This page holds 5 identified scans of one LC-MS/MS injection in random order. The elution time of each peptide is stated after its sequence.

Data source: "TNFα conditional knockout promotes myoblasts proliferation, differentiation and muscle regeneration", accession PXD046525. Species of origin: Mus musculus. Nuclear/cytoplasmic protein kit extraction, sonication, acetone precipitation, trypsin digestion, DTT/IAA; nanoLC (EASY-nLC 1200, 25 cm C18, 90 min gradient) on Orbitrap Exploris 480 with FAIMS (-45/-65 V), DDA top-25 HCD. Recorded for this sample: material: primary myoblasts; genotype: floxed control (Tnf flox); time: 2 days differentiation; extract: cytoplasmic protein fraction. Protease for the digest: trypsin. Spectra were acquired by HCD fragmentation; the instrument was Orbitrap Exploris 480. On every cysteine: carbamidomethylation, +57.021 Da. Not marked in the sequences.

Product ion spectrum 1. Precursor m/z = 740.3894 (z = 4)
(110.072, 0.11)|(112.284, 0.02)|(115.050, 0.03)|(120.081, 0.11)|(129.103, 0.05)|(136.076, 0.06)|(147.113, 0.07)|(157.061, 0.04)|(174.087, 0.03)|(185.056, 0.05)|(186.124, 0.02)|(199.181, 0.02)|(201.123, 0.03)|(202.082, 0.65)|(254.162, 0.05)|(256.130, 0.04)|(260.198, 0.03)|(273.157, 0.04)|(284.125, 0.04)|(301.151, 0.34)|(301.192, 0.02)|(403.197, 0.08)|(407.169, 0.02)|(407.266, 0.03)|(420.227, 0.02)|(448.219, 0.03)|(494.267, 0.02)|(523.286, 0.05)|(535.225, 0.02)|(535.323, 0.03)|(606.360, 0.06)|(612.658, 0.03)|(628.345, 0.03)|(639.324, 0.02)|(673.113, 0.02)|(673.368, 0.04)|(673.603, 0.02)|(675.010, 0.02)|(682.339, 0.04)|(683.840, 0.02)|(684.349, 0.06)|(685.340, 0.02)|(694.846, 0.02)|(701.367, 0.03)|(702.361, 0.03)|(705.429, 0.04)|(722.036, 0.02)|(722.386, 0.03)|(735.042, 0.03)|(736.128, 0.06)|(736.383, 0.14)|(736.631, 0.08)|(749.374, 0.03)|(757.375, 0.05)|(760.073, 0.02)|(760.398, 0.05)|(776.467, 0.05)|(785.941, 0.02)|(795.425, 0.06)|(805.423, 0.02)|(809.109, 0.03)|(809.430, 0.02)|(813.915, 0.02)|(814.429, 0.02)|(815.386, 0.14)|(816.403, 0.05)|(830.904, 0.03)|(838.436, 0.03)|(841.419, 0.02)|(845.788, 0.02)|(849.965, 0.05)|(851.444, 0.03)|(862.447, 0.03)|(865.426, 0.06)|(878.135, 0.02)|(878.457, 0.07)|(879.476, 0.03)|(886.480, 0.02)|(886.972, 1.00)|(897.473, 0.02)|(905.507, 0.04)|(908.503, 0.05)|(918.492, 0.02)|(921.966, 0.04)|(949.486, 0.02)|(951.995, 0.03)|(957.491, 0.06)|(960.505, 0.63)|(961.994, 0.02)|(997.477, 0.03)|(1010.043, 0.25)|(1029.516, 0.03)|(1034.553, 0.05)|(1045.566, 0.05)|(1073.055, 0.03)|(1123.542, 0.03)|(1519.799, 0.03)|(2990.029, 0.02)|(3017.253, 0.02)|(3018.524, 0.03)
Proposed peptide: GPDHQTILFNHGAVQNIAHLLTSPSYK
Assignment confidence: 99%
Lower-ranked matches: nothing close
Peaks accounted for: 110.072 is imm H; 120.081 is imm F; 129.103 is y1-H2O; 136.076 is imm Y; 147.113 is y1; 407.169 is b4; 494.267 is y4; 523.286 is y9++; 535.225 is b5; 612.658 is y17+++; 673.113 is y24++++; 673.368 is y24++++ iso1; 682.339 is y6; 684.349 is b19+++; 694.846 is b13++; 722.036 is b20+++; 736.128 is prec-NH3++++; 736.383 is prec-NH3++++ iso1; 736.631 is prec-NH3++++ iso2; 785.941 is y14++; 795.425 is y7; 849.965 is y16++; 851.444 is y23+++; 862.447 is b8; 865.426 is b16++; 908.503 is y8; 918.492 is y17++; 921.966 is b17++; 957.491 is b18++; 1045.566 is y9; 1123.542 is b10
RT (min): 73.4

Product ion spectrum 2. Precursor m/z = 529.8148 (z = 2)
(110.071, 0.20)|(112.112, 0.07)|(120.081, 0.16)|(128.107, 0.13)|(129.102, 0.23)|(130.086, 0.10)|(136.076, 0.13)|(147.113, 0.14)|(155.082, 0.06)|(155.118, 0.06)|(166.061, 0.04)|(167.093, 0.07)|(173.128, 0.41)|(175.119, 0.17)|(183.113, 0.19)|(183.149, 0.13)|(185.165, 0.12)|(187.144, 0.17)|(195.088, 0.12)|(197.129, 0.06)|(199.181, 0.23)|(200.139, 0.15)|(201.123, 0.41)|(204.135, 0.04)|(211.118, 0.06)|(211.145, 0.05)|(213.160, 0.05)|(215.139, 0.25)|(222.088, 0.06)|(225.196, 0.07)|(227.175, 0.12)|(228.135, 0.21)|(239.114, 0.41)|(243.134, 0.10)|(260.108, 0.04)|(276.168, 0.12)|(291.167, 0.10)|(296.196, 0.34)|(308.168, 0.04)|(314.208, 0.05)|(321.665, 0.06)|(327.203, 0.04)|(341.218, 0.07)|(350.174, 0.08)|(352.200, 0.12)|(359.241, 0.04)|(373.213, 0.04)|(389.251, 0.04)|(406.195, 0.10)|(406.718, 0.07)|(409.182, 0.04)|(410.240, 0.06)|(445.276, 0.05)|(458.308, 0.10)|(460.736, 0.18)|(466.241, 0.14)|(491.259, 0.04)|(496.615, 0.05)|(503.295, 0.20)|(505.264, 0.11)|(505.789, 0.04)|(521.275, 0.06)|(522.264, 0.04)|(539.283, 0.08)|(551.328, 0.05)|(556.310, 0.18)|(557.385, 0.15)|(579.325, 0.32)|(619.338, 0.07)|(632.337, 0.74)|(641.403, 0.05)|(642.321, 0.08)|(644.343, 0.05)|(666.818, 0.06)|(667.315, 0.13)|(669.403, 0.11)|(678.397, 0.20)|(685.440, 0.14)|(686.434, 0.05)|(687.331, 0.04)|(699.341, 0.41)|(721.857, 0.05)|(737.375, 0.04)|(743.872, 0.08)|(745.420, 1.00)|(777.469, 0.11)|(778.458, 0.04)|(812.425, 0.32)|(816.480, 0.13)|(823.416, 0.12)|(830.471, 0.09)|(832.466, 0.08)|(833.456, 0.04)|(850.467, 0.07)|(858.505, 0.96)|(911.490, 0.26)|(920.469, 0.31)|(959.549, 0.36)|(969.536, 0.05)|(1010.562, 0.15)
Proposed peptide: VTLLENLTR
Assignment confidence: 99%
Lower-ranked matches: nothing close
Peaks accounted for: 173.128 is a2; 175.119 is y1; 183.113 is b2-H2O; 201.123 is b2; 276.168 is y2; 296.196 is b3-H2O; 314.208 is b3; 373.213 is y6++; 389.251 is y3; 503.295 is y4; 632.337 is y5; 745.420 is y6; 858.505 is y7; 959.549 is y8
RT (min): 56.5

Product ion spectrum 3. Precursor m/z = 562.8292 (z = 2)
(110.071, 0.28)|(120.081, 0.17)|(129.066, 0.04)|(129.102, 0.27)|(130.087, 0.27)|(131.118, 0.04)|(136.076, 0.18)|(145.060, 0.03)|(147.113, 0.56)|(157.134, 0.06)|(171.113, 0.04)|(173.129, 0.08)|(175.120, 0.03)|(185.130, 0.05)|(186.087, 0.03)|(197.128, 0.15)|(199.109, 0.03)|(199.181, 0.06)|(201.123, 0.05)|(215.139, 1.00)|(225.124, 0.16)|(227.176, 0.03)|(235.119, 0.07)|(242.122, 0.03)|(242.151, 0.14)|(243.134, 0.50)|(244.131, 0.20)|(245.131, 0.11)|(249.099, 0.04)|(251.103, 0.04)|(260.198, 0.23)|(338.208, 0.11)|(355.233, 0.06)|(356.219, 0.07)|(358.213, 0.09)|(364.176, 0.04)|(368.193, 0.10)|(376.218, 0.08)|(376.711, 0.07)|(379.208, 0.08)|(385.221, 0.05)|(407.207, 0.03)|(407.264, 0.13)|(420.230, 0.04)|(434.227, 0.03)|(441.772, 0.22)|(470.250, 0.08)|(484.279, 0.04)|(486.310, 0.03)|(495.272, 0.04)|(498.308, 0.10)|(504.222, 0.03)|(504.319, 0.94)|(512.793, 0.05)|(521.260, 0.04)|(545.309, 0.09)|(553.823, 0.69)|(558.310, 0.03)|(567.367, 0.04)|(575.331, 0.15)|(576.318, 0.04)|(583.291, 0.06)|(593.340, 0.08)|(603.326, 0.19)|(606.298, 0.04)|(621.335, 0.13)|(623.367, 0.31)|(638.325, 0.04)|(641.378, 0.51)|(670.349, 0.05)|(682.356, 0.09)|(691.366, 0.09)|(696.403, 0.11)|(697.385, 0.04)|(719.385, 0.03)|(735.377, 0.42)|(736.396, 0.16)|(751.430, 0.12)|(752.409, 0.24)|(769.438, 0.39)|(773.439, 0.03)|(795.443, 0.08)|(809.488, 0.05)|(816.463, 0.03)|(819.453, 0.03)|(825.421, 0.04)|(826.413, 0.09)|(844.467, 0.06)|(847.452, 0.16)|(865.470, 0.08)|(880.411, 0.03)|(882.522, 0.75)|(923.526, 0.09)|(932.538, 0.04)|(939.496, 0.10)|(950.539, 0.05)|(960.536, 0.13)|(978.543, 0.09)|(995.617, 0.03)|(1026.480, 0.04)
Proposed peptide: ELLQHPFLK
Assignment confidence: 99%
Lower-ranked matches: nothing close
Peaks accounted for: 110.071 is imm H; 120.081 is imm F; 129.102 is y1-H2O; 130.087 is y1-NH3; 147.113 is y1; 199.181 is int(LL-CO); 215.139 is a2; 225.124 is b2-H2O; 227.176 is int(LL); 235.119 is int(HP); 242.151 is int(LQ); 243.134 is b2; 245.131 is int(PF); 260.198 is y2; 338.208 is b3-H2O; 355.233 is int(LLQ); 356.219 is b3; 358.213 is int(PFL); 376.711 is y6-NH3++; 379.208 is int(LQH); 385.221 is y6++; 407.264 is y3; 484.279 is b4; 486.310 is y4-H2O; 495.272 is int(HPFL); 498.308 is y8++; 504.319 is y4; 553.823 is prec-H2O++; 593.340 is a5; 603.326 is b5-H2O; 621.335 is b5; 641.378 is y5; 752.409 is y6-NH3; 769.438 is y6; 847.452 is b7-H2O; 882.522 is y7; 960.536 is b8-H2O; 978.543 is b8; 995.617 is y8
RT (min): 41.3

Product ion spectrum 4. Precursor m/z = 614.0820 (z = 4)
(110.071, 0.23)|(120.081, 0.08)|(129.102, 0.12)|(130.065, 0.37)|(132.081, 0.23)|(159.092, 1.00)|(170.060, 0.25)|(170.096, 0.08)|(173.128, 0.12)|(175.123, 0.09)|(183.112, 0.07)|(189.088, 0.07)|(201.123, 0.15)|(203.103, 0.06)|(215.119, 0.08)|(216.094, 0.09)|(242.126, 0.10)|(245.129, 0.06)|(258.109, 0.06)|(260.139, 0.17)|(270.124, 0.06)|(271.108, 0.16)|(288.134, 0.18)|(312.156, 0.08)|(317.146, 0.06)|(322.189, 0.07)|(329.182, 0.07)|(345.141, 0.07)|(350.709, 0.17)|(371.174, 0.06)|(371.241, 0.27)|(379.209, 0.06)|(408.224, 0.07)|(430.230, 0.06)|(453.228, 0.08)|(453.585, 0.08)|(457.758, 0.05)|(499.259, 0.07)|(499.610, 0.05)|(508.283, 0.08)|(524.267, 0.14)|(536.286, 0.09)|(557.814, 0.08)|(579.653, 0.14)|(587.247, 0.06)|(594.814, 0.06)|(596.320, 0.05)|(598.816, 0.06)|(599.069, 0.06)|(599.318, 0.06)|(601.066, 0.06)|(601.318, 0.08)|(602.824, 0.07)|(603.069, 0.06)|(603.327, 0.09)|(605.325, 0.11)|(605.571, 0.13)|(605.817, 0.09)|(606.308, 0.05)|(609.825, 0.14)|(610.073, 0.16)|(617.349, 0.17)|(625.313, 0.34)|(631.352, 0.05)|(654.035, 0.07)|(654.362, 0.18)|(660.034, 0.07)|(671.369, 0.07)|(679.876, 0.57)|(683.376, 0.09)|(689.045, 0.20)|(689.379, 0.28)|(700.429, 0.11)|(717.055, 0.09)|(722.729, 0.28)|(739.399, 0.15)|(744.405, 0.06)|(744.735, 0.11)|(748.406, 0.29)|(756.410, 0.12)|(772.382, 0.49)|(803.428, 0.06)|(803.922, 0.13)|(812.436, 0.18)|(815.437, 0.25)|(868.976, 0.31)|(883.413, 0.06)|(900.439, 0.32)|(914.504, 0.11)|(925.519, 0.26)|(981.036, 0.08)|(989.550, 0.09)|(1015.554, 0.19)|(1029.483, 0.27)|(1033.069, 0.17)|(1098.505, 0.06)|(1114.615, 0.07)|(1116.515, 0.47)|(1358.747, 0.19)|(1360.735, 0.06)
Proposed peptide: WTTSQLLQHPFVTVDSNKPVR
Assignment confidence: 99%
Lower-ranked matches: nothing close
Peaks accounted for: 110.071 is imm H; 120.081 is imm F; 159.092 is imm W; 173.128 is int(VT-CO); 183.112 is int(VT-H2O); 189.088 is int(TS); 201.123 is int(VT); 203.103 is int(TT); 245.129 is int(PF); 260.139 is a2; 270.124 is b2-H2O; 288.134 is b2; 317.146 is int(TSQ); 329.182 is int(SQL); 350.709 is y6++; 371.174 is b3-H2O; 371.241 is y3; 379.209 is int(LQH); 408.224 is y7++; 430.230 is int(TSQL); 453.585 is y12+++; 457.758 is y8++; 508.283 is y9++; 557.814 is y10++; 579.653 is y15+++; 587.247 is b5-NH3; 609.825 is prec-NH3++++; 610.073 is prec-NH3++++ iso1; 617.349 is y16+++; 631.352 is y11++; 660.034 is y17+++; 671.369 is y12-NH3++; 679.876 is y12++; 689.045 is y18+++; 689.379 is y18+++ iso1; 722.729 is y19+++; 739.399 is y13-H2O++; 748.406 is y13++; 756.410 is y20+++; 803.428 is y14-H2O++; 803.922 is y14-NH3++; 812.436 is y14++; 815.437 is y7; 868.976 is y15++; 914.504 is y8; 925.519 is y16++; 981.036 is y17-NH3++; 989.550 is y17++; 1015.554 is y9; 1033.069 is y18++; 1114.615 is y10; 1358.747 is y12
RT (min): 62.7

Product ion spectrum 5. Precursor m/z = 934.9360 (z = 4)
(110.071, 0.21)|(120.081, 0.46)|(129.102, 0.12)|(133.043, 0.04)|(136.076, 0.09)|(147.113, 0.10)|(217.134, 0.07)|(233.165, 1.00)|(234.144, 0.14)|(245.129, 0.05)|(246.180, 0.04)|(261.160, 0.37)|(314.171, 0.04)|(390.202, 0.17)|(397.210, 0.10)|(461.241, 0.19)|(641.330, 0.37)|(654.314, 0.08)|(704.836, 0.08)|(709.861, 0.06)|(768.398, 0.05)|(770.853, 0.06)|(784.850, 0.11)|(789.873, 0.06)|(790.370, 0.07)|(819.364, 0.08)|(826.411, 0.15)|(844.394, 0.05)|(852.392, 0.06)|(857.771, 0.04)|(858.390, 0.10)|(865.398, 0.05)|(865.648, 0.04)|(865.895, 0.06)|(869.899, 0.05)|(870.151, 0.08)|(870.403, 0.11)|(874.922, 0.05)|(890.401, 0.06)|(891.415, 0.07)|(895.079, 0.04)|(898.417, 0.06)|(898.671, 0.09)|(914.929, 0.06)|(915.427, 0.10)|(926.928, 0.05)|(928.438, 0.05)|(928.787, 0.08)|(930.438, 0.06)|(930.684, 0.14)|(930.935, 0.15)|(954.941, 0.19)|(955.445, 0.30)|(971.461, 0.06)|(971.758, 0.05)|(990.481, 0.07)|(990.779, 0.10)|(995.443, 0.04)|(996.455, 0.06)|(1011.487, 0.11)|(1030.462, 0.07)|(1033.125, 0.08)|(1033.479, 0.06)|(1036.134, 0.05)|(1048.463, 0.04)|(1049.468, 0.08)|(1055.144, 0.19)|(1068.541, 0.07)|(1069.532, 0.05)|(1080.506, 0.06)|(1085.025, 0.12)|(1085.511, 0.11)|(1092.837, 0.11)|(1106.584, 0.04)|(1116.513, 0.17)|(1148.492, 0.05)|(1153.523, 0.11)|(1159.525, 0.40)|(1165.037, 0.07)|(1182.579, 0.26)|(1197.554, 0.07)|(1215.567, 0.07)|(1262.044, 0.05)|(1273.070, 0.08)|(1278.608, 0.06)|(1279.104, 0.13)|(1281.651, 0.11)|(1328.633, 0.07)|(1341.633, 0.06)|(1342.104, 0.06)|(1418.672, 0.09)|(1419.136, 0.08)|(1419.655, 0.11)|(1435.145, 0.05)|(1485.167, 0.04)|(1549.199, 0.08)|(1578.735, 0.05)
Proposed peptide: FIEALGHTWHDTCFICAVCHVNLEGQPFYSK
Assignment confidence: 99%
Lower-ranked matches: nothing close
Peaks accounted for: 110.071 is imm H; 120.081 is imm F; 129.102 is y1-H2O; 133.043 is imm C(cam); 136.076 is imm Y; 147.113 is y1; 217.134 is int(PF-CO); 233.165 is a2; 234.144 is y2; 245.129 is int(PF); 261.160 is b2; 314.171 is int(IEA); 390.202 is b3; 397.210 is y3; 461.241 is b4; 641.330 is y5; 654.314 is b11++; 704.836 is b12++; 709.861 is y12++; 768.398 is b7; 784.850 is b13++; 789.873 is y13++; 790.370 is y13++ iso1; 819.364 is b20+++; 826.411 is y7; 852.392 is b21+++; 858.390 is b14++; 869.899 is y29++++; 870.151 is y29++++ iso1; 870.403 is y29++++ iso2; 874.922 is y15++; 890.401 is b22+++; 914.929 is b15++; 915.427 is b15++ iso1; 930.438 is prec-H2O++++; 930.684 is prec-NH3++++; 930.935 is prec-NH3++++ iso1; 954.941 is y16++; 955.445 is y8; 1011.487 is y17++; 1030.462 is b17++; 1036.134 is y25+++; 1055.144 is y26+++; 1068.541 is y9; 1085.025 is y18++; 1092.837 is y27+++; 1116.513 is y28+++; 1159.525 is y29+++; 1165.037 is y19++; 1182.579 is y10; 1197.554 is b30+++; 1215.567 is y20++; 1273.070 is y21++; 1281.651 is y11; 1485.167 is y24++; 1578.735 is y13
RT (min): 78.6